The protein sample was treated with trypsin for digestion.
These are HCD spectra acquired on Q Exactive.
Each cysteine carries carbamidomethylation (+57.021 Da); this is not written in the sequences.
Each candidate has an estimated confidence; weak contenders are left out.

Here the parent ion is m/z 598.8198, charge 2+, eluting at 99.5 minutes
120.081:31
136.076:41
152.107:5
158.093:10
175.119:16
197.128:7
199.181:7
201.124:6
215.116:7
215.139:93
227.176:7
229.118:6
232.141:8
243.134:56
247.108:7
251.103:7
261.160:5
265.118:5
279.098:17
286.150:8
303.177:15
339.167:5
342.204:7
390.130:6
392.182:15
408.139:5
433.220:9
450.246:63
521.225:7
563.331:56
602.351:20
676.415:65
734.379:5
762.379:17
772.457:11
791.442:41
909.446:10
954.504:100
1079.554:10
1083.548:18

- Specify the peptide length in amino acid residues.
  Peptide length = 10 residues.

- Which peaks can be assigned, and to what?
  175.119: y1 +R; 232.141: y2 +G; 303.177: y3 +A; 450.246: y4 +F; 563.331: y5 +I; 676.415: y6 +L; 791.442: y7 +D; 954.504: y8 +Y; 1083.548: y9 +E; 243.134: b2 +LE; 521.225: b4 +YD; 158.093: y1-17; 215.116: y2-17; 286.150: y3-17; 433.220: y4-17; 215.139: a2; 199.181: internal LI-28; 201.124: internal DL-28; 227.176: internal LI; 229.118: internal DL; 251.103: internal YD-28; 261.160: internal IF; 279.098: internal YD; 342.204: internal DLI; 390.130: internal EYD-18; 392.182: internal YDL; 408.139: internal EYD; 120.081: imm(F); 136.076: imm(Y)

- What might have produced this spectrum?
  LEYDLIFAGR (confidence 0.99)

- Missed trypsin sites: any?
  It has none.

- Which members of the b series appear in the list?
  b2 and b4.